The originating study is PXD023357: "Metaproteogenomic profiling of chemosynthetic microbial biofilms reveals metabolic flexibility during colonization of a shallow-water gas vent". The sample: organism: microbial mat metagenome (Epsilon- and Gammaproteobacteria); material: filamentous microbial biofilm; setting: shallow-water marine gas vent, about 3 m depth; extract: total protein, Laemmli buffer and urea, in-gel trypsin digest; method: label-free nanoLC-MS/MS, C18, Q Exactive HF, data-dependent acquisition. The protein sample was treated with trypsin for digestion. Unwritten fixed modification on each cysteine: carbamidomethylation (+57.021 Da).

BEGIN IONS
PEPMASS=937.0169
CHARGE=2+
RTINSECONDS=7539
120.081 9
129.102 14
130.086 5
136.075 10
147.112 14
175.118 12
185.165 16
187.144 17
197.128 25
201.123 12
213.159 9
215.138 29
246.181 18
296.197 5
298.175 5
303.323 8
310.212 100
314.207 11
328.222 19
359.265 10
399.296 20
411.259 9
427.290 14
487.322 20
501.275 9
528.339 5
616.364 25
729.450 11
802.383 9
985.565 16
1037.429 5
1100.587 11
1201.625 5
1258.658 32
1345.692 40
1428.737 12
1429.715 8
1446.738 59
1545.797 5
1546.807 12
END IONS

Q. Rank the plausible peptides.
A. LTLVTSGTEQQVEQIVK
Confidence: confident, 99%

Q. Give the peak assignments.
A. 147.112 -> y1, 246.181 -> y2, 359.265 -> y3, 487.322 -> y4, 616.364 -> y5, 1100.587 -> y9, 1258.658 -> y11, 1345.692 -> y12, 1446.738 -> y13, 1545.797 -> y14, 215.138 -> b2, 328.222 -> b3, 427.290 -> b4, 528.339 -> b5, 129.102 -> y1-H2O, 130.086 -> y1-NH3, 1428.737 -> y13-H2O, 1429.715 -> y13-NH3, 197.128 -> b2-H2O, 310.212 -> b3-H2O, 187.144 -> a2, 399.296 -> a4, 185.165 -> int(LV-CO), 201.123 -> int(VT), 213.159 -> int(LV), 296.197 -> int(TLV-H2O), 314.207 -> int(TLV)

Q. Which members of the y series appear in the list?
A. y1, y2, y3, y4, y5, y9, y11, y12, y13 and y14.

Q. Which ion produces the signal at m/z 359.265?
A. The ion y3 accounts for m/z 359.265: the last 3 residues (IVK), charge 1+.

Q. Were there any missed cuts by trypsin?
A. There are none.